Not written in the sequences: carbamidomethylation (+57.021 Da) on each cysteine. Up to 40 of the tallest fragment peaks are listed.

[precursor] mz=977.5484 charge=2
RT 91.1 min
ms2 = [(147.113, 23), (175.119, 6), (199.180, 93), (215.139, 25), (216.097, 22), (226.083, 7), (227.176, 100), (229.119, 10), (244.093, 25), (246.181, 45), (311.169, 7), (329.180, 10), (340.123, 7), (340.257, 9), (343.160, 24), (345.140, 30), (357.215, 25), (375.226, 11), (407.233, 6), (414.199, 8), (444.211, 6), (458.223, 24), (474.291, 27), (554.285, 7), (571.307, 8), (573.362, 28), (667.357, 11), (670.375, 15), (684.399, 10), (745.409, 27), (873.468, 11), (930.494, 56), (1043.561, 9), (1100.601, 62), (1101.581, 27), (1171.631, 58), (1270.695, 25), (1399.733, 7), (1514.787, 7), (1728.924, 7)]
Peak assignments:
- y1, 147.11
- y2, 246.18
- y3, 375.23
- y4, 474.29
- y5, 573.36
- y7, 745.41
- y9, 873.47
- y10, 930.49
- y11, 1043.56
- y12, 1100.60
- y13, 1171.63
- y14, 1270.70
- y15, 1399.73
- b2, 227.18
- b3, 340.26
- b6, 684.40
- y3-H2O, 357.22
- y6-H2O, 670.38
- b6-NH3, 667.36
- a2, 199.18
- internal LT, 215.14
- internal TN, 216.10
- internal NE-H2O, 226.08
- internal EV, 229.12
- internal NE, 244.09
- internal LTN-H2O, 311.17
- internal LTN, 329.18
- internal NEV, 343.16
- internal TNE, 345.14
- internal NEVA, 414.20
- internal TNEV, 444.21
- internal LTNE, 458.22
Proposed peptide: LILTNEVAGLGGAGDVVEVK, confident, 99%
Precursor error: +2.0 ppm | Bond coverage: 15 of 19 | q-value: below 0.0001 | Precursor neutral mass: 1953.082 Da | Order not fixed by the main ion series: T4-N5, G12-A13, G14-D15

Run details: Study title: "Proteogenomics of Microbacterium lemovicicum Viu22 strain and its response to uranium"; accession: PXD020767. Species sampled: Microbacterium sp. LEw-1055. Sample details: strain: Viu22. Peptides were generated by digestion with trypsin. The spectra were recorded on Q Exactive HF.